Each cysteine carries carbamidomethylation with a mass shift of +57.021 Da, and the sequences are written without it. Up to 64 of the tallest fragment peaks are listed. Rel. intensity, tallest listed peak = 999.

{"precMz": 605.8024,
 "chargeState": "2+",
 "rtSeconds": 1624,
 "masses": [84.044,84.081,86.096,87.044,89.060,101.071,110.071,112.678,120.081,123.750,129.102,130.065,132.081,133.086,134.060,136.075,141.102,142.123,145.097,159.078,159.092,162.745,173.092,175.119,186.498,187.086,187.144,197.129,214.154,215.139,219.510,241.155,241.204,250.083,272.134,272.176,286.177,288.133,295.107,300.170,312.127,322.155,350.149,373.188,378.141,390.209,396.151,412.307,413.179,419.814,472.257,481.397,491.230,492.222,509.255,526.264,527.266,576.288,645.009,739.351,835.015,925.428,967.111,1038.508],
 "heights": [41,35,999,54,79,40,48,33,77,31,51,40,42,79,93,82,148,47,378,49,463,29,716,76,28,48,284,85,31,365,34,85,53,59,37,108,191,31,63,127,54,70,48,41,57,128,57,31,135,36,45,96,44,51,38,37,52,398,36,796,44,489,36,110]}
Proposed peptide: TALWYWTNR
Reliability: 0.99
Next best: none in contention
Formula: C58H79N15O14
Precursor error: -2.3 ppm
Share of listed intensity explained: 64%
Bonds covered: 6 of 8
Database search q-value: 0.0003
Precursor neutral mass: 1209.590 Da
Order not fixed by the main ion series: T1-A2, T7-N8
Fragment matches: Imm-L/I at 86.096 | Imm-Y at 136.075 | a(2) at 145.097 | Imm-W at 159.092 | b(2) at 173.092 | y(1) at 175.119 | y(2)-NH3 at 272.134 | int(LW-CO) at 272.176 | b(3) at 286.177 | int(WT) at 288.133 | int(LW) at 300.170 | int(WY-CO) at 322.155 | int(WY) at 350.149 | y(3)-NH3 at 373.188 | y(3) at 390.209 | b(4) at 472.257 | y(4) at 576.288 | y(5) at 739.351 | y(6) at 925.428 | y(7) at 1038.508

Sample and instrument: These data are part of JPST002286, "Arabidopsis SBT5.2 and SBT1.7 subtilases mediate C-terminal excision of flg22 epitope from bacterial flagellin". Experimental condition: organism: Arabidopsis thaliana; strain: Columbia; material: native 2D gel piece of submerged culture medium; genotype: wild type; medium: B5 liquid medium with 1% sucrose; extract: in-gel Lys-C/trypsin digest. Digested with trypsin. These are HCD spectra acquired on Q Exactive.